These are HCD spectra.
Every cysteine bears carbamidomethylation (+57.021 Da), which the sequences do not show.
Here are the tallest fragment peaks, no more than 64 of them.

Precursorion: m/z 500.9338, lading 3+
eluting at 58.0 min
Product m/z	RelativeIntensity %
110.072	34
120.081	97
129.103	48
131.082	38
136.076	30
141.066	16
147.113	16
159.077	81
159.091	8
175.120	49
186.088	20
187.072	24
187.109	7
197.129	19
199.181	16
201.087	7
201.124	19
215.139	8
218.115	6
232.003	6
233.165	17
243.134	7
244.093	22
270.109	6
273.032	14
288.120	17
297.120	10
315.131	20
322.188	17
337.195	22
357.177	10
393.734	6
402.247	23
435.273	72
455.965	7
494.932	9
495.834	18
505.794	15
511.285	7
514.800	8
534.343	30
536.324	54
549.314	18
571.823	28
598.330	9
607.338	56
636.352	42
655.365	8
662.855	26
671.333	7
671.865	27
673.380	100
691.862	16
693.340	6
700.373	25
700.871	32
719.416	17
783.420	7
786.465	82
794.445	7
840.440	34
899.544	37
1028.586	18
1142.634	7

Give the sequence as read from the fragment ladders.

The precursor sits at m/z 500.9338 with charge 3+, so the neutral mass is 1499.780 Da.

y series, read from the C-terminus, starting from water plus a proton (19.018):
y1 175.120: +156.102 = R
y3 435.273: +260.153 = possibly F + L/I (order not shown)
y4 536.324: +101.051 = T
y5 673.380: +137.056 = H
y6 786.465: +113.085 = L/I
y7 899.544: +113.079 = L/I
y8 1028.586: +129.042 = E
y9 1142.634: +114.048 = N
Last y ion to MH+: 358.15 = a gap, not read here

b ladder (N-terminus first), start = proton (1.007):
b2 159.077: +158.070 = possibly A + S, or G + T (order not shown)
b3 288.120: +129.043 = E

Joining the ladders at b 288.120 and y 1142.634: 71.04 = A

What the steps support is [158.070 Da]EANELLHT[260.153 Da]R; they leave the rest open. L stands for leucine or isoleucine, which have the same mass.

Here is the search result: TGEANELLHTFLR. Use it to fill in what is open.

Gap 158.070 -> TG (158.069)
Gap 260.153 -> FL (260.152)
The whole peptide comes to 1499.773 Da, against 1499.780 measured.

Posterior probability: 99%
Peak identities:
m/z 175.120: y1 +R
m/z 435.273: y3 +FL
m/z 536.324: y4 +T
m/z 673.380: y5 +H
m/z 337.195: y5++
m/z 786.465: y6 +L
m/z 393.734: y6++
m/z 899.544: y7 +L
m/z 1028.586: y8 +E
m/z 514.800: y8++
m/z 1142.634: y9 +N
m/z 571.823: y9++
m/z 607.338: y10++ +A
m/z 671.865: y11++ +E
m/z 700.373: y12++ +G
m/z 159.077: b2 +TG
m/z 288.120: b3 +E
m/z 655.365: y5-H2O
m/z 505.794: y8-H2O++
m/z 598.330: y10-H2O++
m/z 662.855: y11-H2O++
m/z 691.862: y12-NH3++
m/z 141.066: b2-H2O
m/z 270.109: b3-H2O
m/z 131.082: a2
m/z 494.932: p-H2O+++
m/z 186.088: internal AN
m/z 187.072: internal GE
m/z 201.087: internal EA
m/z 215.139: internal EL-CO
m/z 243.134: internal EL
m/z 244.093: internal NE
m/z 297.120: internal EAN-H2O
m/z 315.131: internal EAN
m/z 357.177: internal NEL
m/z 110.072: H immonium
m/z 120.081: F immonium
m/z 700.871: y12++ isotope